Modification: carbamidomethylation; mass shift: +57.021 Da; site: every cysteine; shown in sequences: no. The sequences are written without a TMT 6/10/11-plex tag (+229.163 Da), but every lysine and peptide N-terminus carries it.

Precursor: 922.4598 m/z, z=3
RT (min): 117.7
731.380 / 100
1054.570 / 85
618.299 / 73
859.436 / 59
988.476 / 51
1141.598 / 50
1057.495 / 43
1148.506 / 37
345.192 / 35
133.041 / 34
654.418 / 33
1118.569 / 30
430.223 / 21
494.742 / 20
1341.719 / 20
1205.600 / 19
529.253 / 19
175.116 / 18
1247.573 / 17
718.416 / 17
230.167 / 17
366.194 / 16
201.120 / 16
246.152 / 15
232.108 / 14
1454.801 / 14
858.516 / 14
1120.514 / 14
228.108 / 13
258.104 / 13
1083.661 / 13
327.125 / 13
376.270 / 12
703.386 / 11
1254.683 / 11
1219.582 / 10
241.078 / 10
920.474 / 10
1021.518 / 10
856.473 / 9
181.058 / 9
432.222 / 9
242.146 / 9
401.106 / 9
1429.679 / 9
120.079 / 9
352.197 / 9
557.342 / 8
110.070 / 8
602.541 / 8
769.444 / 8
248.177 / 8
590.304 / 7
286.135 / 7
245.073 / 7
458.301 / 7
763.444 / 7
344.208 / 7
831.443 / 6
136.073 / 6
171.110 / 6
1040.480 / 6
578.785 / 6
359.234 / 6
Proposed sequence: N[+0.9840]SWLQECVLSLSPTSDLM[+15.9949]VIAR, probability 0.99
Modifications: deamidation on N1 and oxidation on M18
Molecular formula: C117[13C]4H198N29[15N]O39S2
Calculated monoisotopic mass: 2764.3978 Da
Precursor error: -14.6 ppm
Share of listed intensity explained: 74%
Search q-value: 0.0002
Species: Mus musculus
Labelled peaks:
ion	m/z
imm C(cam)	133.041
y1	175.116
int LS	201.120
cleaved tag	230.167
int LQ	242.146
y2	246.152
int QE	258.104
int SPT	286.135
b1	345.192
y3	359.234
b2	432.222
y4	458.301
a3	590.304
b3	618.299
y6-CH4SO	654.418
a4	703.386
y6	718.416
b4	731.380
y7-CH4SO	769.444
a5	831.443
y8-CH4SO	856.473
b5	859.436
y8	920.474
b6	988.476
y9	1021.518
y10-CH4SO	1054.570
y10	1118.569
a7	1120.514
y11-CH4SO	1141.598
b7	1148.506
y11	1205.600
a8	1219.582
b8	1247.573
y12-CH4SO	1254.683
y13-CH4SO	1341.719
b10-H2O	1429.679
y14-CH4SO	1454.801

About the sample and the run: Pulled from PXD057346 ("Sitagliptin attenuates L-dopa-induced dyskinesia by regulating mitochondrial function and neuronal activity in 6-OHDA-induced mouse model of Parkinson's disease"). The material is from Mus musculus. Sample details: run type: fraction series; material: striatum; mixed conditions: vehicle + L-dopa and sitagliptin + L-dopa; fraction: fraction 09. Cleavage enzyme: trypsin. Acquisition: HCD on Orbitrap Exploris 240.